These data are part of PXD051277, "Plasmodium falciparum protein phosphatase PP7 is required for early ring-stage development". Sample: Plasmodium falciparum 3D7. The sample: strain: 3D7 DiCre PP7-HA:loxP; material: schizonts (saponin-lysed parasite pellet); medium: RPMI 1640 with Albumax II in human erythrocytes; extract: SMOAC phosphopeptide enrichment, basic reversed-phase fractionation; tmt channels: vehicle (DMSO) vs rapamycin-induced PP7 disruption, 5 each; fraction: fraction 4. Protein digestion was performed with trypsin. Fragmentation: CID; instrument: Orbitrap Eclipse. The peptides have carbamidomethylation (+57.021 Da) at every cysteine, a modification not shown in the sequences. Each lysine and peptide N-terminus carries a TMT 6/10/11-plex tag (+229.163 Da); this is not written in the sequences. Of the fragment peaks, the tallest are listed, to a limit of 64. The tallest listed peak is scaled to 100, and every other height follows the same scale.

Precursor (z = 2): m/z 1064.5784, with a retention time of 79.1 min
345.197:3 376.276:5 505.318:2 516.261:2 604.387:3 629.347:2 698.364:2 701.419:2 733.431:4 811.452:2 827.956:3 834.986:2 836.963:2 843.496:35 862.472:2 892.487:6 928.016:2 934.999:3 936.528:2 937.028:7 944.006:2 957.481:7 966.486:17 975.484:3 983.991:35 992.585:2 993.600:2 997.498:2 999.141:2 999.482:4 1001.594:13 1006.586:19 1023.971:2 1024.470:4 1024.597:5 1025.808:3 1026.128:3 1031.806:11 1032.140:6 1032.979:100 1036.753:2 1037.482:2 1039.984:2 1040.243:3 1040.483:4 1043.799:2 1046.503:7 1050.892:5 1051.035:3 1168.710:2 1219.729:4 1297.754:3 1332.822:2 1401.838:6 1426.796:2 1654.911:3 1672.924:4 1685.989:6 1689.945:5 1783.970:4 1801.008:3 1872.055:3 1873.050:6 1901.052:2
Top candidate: DGNLS(ph)IKEEVEK (confidence 99%)
Modifications: phosphorylation on S5
Mass error: -0.5 ppm
Cleavages seen: 10 of 11
From protein: Multidrug resistance protein 1 (PF3D7_0523000, Q7K6A5)
Location: 10-21
Measured neutral mass: 2127.142 Da
Labelled peaks:
ion	m/z
b1	345.20
y1	376.28
y2	505.32
b3	516.26
y3	604.39
b4	629.35
b8²⁺	698.36
y8-H3PO4²⁺	701.42
y4	733.43
b6-H3PO4	811.45
b11-H3PO4²⁺	827.96
y11-H3PO4²⁺	843.50
y5	862.47
y11²⁺	892.49
b7-H3PO4	1168.71
y6	1219.73
b8-H3PO4	1297.75
y7	1332.82
y8-H3PO4	1401.84
b9-H3PO4	1426.80
b11-H3PO4	1654.91
y11-H3PO4	1685.99
y11	1783.97